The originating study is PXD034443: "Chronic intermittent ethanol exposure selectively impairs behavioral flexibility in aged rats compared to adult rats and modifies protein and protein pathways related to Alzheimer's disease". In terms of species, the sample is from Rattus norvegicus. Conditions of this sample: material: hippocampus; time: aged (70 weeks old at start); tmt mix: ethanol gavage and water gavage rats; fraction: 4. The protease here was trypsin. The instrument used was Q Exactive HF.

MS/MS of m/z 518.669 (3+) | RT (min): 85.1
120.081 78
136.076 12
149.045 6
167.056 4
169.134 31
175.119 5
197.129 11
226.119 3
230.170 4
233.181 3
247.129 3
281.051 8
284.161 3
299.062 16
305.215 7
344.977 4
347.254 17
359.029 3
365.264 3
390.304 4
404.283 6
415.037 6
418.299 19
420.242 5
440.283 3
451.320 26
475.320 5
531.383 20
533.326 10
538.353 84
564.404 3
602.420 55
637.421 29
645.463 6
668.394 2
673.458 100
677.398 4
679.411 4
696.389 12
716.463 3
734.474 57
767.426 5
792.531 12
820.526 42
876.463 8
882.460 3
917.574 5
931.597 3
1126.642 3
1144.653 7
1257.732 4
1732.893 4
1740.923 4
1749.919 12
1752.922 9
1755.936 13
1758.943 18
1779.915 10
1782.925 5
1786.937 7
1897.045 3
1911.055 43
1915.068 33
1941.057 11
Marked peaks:
mz,ion
451.320,y1
538.353,y2
637.421,y3
734.474,y4
418.299,b1
531.383,b2
602.420,b3
673.458,b4
820.526,b5
917.574,b6
716.463,y4-H2O
390.304,a1
645.463,a4
792.531,a5
169.134,internal PV-CO
197.129,internal PV
284.161,internal PVS
120.081,Imm-F
305.215,cleaved tag
Possible identities:
  (tmtpro)-LLAAFPVSK(tmtpro) (0.99)
Matched intensity: 62%
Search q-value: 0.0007
Source protein: Pleckstrin homology and RhoGEF domain containing G1 (Plekhg1, A0ABK0LJM1)
Protein's organism: Rattus norvegicus
Order not shown by the fragments: none